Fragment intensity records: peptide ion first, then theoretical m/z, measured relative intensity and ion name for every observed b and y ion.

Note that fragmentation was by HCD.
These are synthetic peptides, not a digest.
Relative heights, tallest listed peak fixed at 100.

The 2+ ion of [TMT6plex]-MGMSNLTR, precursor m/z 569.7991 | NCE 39
964.479 20 "b7"
863.432 23 "b6"
778.388 38 "y7"
750.348 100 "b5"
721.366 5 "y6"
636.305 28 "b4"
590.326 9 "y5"
549.273 39 "b3"
503.294 5 "y4"
418.232 26 "b2"
389.251 7 "y3"
361.211 25 "b1"
276.167 13 "y2"
175.119 96 "y1"

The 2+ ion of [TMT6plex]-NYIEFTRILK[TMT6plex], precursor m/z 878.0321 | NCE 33
1411.851 27 "y9"
1379.788 20 "b9"
1248.788 33 "y8"
1153.620 13 "b7"
1135.704 40 "y7"
1006.661 47 "y6"
997.519 13 "b6"
896.472 20 "b5"
859.593 13 "y5"
758.545 13 "y4"
749.403 67 "b4"
706.429 20 "y9^2"
690.398 40 "b9^2"
633.856 13 "b8^2"
620.361 60 "b3"
602.444 27 "y3"
577.314 20 "b7^2"
568.355 7 "y7^2"
507.276 73 "b2"
503.834 40 "y6^2"
489.360 33 "y2"
376.276 100 "y1"
344.213 80 "b1"

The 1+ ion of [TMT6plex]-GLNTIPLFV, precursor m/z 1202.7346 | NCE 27
1085.656 8 "b8"
938.587 8 "b7"
825.503 2 "b6"
728.450 100 "b5"
615.366 27 "b4"
514.319 5 "b3"
475.292 4 "y4"
400.276 3 "b2"
265.155 1 "y2"

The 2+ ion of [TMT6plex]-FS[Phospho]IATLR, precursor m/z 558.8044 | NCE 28
942.490 3 "b6"
829.406 2 "b5"
740.370 3 "y6"
728.358 16 "b4"
657.321 4 "b3"
573.372 77 "y5"
544.237 27 "b2"
460.288 31 "y4"
389.251 31 "y3"
377.239 20 "b1"
288.203 31 "y2"
175.119 100 "y1"

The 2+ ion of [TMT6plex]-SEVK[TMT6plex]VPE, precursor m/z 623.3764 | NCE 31
1001.640 9 "b5"
929.551 5 "y6"
902.571 7 "b4"
800.508 8 "y5"
701.440 7 "y4"
549.850 4 "b6^2"
545.313 8 "b3"
501.323 100 "b5^2"
451.789 26 "b4^2"
446.245 10 "b2"
344.182 1 "y3"
317.202 4 "b1"
245.113 13 "y2"

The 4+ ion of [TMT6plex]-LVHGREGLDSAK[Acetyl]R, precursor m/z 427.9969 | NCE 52
917.469 1 "y8"
788.426 1 "y7"
636.403 2 "b4"
618.321 4 "y5"
603.843 1 "b9^2"
579.382 5 "b3"
503.294 19 "y4"
489.788 4 "b7^2"
461.277 4 "b6^2"
442.323 44 "b2"
416.262 16 "y3"
396.756 8 "b5^2"
345.224 24 "y2"
343.254 100 "b1"
318.705 3 "b4^2"
307.854 1 "b6^3"
290.194 7 "b3^2"
264.840 2 "b5^3"
175.119 44 "y1"

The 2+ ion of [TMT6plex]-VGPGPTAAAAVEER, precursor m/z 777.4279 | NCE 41
1250.694 3 "b12"
1225.617 59 "y13"
1168.596 26 "y12"
1121.652 4 "b11"
1071.543 19 "y11"
1022.583 20 "b10"
1014.521 18 "y10"
951.546 21 "b9"
917.469 10 "y9"
880.509 23 "b8"
816.421 21 "y8"
809.472 23 "b7"
745.384 21 "y7"
738.435 17 "b6"
674.347 19 "y6"
613.312 2 "y13^2"
603.310 16 "y5"
540.334 34 "b4"
532.273 10 "y4"
507.764 1 "y10^2"
483.313 3 "b3"
433.204 11 "y3"
386.260 68 "b2"
329.239 93 "b1"
304.162 98 "y2"
175.119 100 "y1"